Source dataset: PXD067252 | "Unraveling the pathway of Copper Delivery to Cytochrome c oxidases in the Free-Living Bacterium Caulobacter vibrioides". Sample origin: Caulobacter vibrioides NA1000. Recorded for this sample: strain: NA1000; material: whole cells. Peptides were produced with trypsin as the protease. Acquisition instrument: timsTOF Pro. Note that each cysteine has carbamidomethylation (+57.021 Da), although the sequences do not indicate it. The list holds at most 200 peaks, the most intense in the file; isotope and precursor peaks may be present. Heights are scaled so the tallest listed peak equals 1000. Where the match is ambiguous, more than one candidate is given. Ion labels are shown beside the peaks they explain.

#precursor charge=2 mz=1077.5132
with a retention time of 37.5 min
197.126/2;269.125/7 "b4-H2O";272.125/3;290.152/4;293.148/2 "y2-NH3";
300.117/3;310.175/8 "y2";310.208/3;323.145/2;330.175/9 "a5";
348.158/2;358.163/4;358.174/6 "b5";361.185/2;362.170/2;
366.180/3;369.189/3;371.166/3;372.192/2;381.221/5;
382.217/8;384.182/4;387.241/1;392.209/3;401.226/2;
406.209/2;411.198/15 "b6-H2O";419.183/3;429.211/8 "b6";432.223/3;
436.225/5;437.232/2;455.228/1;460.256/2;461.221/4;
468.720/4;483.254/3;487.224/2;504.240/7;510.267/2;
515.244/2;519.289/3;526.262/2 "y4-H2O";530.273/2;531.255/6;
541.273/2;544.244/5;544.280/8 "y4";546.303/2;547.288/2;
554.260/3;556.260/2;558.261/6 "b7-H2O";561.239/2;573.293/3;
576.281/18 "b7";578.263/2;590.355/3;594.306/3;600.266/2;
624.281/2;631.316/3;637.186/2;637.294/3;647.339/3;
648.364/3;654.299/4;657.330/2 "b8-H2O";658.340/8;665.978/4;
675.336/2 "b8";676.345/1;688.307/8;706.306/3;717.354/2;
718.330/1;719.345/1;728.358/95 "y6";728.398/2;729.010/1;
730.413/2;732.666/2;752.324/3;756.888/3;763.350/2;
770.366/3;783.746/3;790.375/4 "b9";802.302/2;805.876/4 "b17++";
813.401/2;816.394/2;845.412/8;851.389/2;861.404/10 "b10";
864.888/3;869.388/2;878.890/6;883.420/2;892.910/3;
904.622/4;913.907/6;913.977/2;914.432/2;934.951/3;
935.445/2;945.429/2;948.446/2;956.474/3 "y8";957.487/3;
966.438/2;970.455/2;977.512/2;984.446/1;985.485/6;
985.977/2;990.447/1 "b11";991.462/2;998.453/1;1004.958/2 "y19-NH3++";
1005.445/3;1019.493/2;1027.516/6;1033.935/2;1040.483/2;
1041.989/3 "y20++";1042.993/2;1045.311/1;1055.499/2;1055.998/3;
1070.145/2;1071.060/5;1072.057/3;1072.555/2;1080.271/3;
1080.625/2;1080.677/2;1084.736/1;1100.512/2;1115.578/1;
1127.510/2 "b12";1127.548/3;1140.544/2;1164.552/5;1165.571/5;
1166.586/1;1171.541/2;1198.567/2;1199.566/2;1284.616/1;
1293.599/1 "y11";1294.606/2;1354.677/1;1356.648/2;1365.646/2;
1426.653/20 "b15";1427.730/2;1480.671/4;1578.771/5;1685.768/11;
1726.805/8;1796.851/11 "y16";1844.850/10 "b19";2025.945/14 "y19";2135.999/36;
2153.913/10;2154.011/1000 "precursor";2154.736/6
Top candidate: AGGTAAFVDAEHALDPSYAYK [tentative, 60%]; or something else [tentative, 40%]